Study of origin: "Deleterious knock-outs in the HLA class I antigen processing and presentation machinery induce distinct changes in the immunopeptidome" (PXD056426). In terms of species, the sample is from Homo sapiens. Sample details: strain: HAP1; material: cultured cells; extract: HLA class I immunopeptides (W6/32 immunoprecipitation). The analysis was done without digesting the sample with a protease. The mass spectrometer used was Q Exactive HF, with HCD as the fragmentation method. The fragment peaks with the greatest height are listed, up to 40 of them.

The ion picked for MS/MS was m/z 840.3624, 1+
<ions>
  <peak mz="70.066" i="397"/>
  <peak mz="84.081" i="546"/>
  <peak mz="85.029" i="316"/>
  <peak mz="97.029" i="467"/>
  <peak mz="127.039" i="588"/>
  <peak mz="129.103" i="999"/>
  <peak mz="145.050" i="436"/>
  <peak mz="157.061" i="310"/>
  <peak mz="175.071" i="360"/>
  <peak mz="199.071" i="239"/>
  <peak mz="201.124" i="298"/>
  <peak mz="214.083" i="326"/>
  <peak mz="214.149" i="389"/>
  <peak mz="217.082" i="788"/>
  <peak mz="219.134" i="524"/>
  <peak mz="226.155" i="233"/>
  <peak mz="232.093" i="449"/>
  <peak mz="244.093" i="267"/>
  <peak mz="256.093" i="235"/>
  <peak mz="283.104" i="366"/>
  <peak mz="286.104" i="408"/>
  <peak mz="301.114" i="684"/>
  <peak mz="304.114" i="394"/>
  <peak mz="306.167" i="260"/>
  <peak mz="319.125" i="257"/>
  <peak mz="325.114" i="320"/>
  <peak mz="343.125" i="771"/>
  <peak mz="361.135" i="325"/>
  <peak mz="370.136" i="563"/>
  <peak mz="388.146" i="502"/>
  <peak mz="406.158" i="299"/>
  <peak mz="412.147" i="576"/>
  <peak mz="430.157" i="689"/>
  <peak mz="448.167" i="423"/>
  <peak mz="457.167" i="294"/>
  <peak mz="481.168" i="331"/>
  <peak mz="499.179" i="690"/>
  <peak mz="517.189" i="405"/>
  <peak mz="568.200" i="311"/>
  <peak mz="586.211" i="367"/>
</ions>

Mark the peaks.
{"201.124": "y2-H2O", "214.083": "internal SGS-H2O", "217.082": "b2", "219.134": "y2", "232.093": "internal SGS", "304.114": "b3", "306.167": "y3", "319.125": "internal SGSS", "343.125": "b4-H2O", "361.135": "b4", "430.157": "b5-H2O", "448.167": "b5", "517.189": "b6-H2O"}

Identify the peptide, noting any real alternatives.
1. SESGSSSSL (fairly high)
2. SSGSSESSL (very low)
The evidence is split between these peptides.

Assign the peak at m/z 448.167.
Identity of m/z 448.167: b5 - the first 5 residues (SESGS), charge 1+.

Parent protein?
Kelch repeat and BTB domain-containing protein 6 (KBTBD6, Q86V97), residues 654 to 662.

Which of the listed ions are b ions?
b2, b3, b4 and b5.

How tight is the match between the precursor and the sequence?
The mass error is +5.1 ppm, as the calculated m/z is 840.3581.